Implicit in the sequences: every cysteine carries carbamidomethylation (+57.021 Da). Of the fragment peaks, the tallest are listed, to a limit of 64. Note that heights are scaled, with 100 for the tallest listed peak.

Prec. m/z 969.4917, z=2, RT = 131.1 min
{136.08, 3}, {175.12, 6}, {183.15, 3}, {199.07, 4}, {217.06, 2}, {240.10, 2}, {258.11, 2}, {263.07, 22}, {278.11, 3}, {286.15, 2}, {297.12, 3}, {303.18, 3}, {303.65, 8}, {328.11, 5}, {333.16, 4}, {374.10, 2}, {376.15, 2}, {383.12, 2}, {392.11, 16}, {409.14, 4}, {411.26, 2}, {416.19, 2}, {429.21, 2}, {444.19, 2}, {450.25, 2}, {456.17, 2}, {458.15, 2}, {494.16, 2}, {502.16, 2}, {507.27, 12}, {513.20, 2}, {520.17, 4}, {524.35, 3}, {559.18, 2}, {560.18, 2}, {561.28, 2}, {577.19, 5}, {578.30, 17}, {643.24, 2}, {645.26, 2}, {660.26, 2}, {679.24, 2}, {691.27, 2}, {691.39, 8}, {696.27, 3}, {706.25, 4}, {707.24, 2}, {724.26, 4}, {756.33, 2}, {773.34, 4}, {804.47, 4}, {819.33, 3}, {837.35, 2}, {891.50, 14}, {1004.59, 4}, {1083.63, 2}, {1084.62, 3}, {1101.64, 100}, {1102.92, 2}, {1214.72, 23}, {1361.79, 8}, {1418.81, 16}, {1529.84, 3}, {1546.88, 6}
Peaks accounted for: 1101.64 is y10+; 1214.72 is y11+; 263.07 is b2+; 578.30 is y5+; 1418.81 is y13+; 392.11 is b3+; 891.50 is y8+; 507.27 is y4+; 691.39 is y6+; 1361.79 is y12+; 175.12 is y1+; 1546.88 is y14+; 577.19 is b5+; 328.11 is b3-CH4SO+; 520.17 is b4+; 333.16 is internal-QGF; 804.47 is y7+; 724.26 is b6+; 773.34 is b7-CH4SO+; 199.07 is b2-CH4SO+; 1004.59 is y9+; 706.25 is b6-H2O+; 1084.62 is y10-NH3+; 819.33 is b7-H2O+; 303.18 is y2+; 1529.84 is y14-NH3+; 524.35 is internal-PISLI; 696.27 is a6+; 837.35 is b7+; 258.11 is internal-EQ; 707.24 is b6-NH3+; 374.10 is b3-H2O+; 240.10 is internal-EQ-H2O; 660.26 is b6-CH4SO+; 456.17 is b4-CH4SO+; 559.18 is b5-H2O+; 1083.63 is y10-H2O+; 286.15 is y2-NH3+; 502.16 is b4-H2O+; 411.26 is internal-LPIS; 561.28 is y5-NH3+; 450.25 is y3+
Best hit: M[+15.9949]DEQGFLPISLIAGFQR [99%]
Modifications: oxidation on M1
Formula: C87H136N22O26S
Monoisotopic mass: 1936.9717 Da
Intensity explained: 86%
Cleavages seen: 15 of 16
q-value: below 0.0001
Organism: Homo sapiens
Measured neutral mass: 1936.969 Da
Order taken from the database: M1-D2

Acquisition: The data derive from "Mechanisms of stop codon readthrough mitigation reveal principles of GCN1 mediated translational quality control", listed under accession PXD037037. Species listed for the study: Caenorhabditis elegans and Homo sapiens. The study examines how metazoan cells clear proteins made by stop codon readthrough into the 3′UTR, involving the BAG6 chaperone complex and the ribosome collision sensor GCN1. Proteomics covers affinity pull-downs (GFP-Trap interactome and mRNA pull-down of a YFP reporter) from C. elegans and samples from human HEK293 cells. Proteins were proteolysed with trypsin. The measurements used Q Exactive HF as the mass spectrometer and HCD for fragmentation.